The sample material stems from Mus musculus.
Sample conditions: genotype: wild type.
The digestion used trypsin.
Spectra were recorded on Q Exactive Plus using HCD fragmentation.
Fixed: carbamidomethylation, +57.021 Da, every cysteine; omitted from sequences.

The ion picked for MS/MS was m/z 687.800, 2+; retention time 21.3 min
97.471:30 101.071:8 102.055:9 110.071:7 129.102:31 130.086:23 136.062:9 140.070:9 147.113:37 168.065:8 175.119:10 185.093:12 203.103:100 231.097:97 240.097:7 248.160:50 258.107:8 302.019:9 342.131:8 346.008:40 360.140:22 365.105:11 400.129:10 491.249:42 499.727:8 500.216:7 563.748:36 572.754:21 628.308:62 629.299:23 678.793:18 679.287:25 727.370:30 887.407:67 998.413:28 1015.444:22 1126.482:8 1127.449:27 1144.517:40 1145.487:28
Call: TQ(+0.98)EQCVHNETK (prob. 0.99)
Modifications: deamidation on Q2 | Bonds covered: 9 of 10 | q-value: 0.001 | Observed mass: 1373.585 Da | Order not shown by the fragments: T1-Q2
Fragment annotation:
* 101.071 = immonium Q
* 102.055 = immonium E
* 110.071 = immonium H
* 129.102 = y1-H2O
* 130.086 = y1-NH3
* 147.113 = y1
* 203.103 = a2
* 231.097 = b2
* 240.097 = int. EQ-H2O
* 248.160 = y2
* 258.107 = int. EQ
* 342.131 = b3-H2O
* 360.140 = b3
* 491.249 = y4
* 499.727 = y8-NH3++
* 563.748 = y9-H2O++
* 572.754 = y9++
* 628.308 = y5
* 678.793 = parent-H2O++
* 679.287 = parent-NH3++
* 727.370 = y6
* 887.407 = y7
* 998.413 = b8
* 1015.444 = y8
* 1126.482 = y9-H2O
* 1127.449 = b9
* 1144.517 = y9